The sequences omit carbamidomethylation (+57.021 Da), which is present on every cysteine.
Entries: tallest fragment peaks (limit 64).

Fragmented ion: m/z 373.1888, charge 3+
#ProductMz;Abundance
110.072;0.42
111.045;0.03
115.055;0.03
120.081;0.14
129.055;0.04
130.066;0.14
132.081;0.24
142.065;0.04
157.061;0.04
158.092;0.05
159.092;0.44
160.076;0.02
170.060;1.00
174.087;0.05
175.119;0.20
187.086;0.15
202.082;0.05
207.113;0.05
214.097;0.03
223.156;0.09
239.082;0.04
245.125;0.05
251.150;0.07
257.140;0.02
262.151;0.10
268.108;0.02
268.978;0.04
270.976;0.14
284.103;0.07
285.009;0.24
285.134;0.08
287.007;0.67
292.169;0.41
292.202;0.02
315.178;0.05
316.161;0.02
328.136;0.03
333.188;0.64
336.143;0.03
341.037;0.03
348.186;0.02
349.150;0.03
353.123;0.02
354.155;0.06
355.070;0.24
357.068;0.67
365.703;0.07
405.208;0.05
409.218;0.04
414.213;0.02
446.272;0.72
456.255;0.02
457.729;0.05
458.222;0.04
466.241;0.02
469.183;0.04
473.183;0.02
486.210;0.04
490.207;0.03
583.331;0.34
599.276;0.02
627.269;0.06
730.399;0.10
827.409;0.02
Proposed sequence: WNSFHIASR - confident
PTMs: none
Precursor error: -1.7 ppm
Backbone bonds with an ion: 8 of 8
Protein's organism: Homo sapiens
Observed mass: 1116.545 Da
Order not fixed by the main ion series: none
Peaks accounted for: 110.072 -> imm H, 120.081 -> imm F, 158.092 -> y1-NH3, 159.092 -> imm W, 174.087 -> internal NS-CO, 175.119 -> y1, 202.082 -> internal NS, 223.156 -> internal HI-CO, 245.125 -> y2-NH3, 251.150 -> internal HI, 257.140 -> internal FH-CO, 262.151 -> y2, 284.103 -> b2-NH3, 285.134 -> internal FH, 292.169 -> y5++, 315.178 -> y3-H2O, 316.161 -> y3-NH3, 328.136 -> b5-NH3++, 333.188 -> y3, 349.150 -> internal NSF, 365.703 -> y6++, 409.218 -> y7++, 446.272 -> y4, 457.729 -> y8-NH3++, 466.241 -> y8++, 486.210 -> internal NSFH, 583.331 -> y5, 730.399 -> y6

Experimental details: Sample: Homo sapiens. The method of fragmentation was HCD.